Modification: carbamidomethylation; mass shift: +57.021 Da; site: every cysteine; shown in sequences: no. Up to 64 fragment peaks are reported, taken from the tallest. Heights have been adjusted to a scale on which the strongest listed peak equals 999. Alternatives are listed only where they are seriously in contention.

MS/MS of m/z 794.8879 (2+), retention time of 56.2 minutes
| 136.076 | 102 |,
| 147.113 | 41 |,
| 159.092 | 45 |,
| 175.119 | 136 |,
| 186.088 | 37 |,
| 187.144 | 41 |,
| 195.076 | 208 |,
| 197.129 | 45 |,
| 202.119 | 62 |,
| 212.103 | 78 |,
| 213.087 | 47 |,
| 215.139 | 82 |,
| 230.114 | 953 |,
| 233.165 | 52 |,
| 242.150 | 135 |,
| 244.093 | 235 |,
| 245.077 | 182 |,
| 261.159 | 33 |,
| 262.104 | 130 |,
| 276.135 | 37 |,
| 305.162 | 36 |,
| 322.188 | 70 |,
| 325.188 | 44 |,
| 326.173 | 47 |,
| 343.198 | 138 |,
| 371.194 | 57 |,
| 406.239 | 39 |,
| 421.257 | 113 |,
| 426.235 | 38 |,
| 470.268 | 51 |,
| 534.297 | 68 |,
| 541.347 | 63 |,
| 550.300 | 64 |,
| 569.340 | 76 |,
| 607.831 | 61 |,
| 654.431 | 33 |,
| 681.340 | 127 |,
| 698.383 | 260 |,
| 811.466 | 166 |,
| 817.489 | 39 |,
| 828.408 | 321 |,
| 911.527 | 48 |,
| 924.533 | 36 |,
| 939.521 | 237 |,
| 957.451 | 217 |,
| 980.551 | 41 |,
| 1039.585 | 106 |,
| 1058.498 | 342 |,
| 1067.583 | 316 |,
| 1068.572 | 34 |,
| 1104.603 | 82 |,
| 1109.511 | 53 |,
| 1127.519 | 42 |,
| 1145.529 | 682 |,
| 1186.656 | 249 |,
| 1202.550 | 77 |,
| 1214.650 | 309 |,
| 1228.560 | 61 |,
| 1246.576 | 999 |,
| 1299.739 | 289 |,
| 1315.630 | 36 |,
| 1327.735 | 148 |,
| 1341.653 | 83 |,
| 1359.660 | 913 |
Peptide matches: {"TQLTSTEFMEVFR": "very strong, 99%"}
Modified residues: none
Molecular formula: C70H109N17O23S
Theoretical neutral mass: 1587.7603 Da
Mass error: +0.6 ppm
Bonds covered: 11 of 12
Precursor neutral mass: 1587.761 Da
Order taken from the database: T1-Q2
Peak assignments: y1 175.119 | int. LT-CO 187.144 | int. LT-H2O 197.129 | a2 202.119 | b2-H2O 212.103 | b2-NH3 213.087 | int. LT 215.139 | b2 230.114 | int. QL 242.150 | y2-NH3 305.162 | y2 322.188 | b3-H2O 325.188 | b3-NH3 326.173 | b3 343.198 | y3 421.257 | b4-H2O 426.235 | y4 550.300 | y5 681.340 | y6 828.408 | y7 957.451 | y8 1058.498 | y9-H2O 1127.519 | y9 1145.529 | y10-H2O 1228.560 | y10 1246.576 | y11-H2O 1341.653 | y11 1359.660

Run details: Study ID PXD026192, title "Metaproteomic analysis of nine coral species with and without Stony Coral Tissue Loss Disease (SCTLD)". The sample: organism: Meandrina meandrites; material: coral nubbin (tissue with skeleton). The digestion used trypsin. Note that the instrument was Orbitrap Fusion Lumos.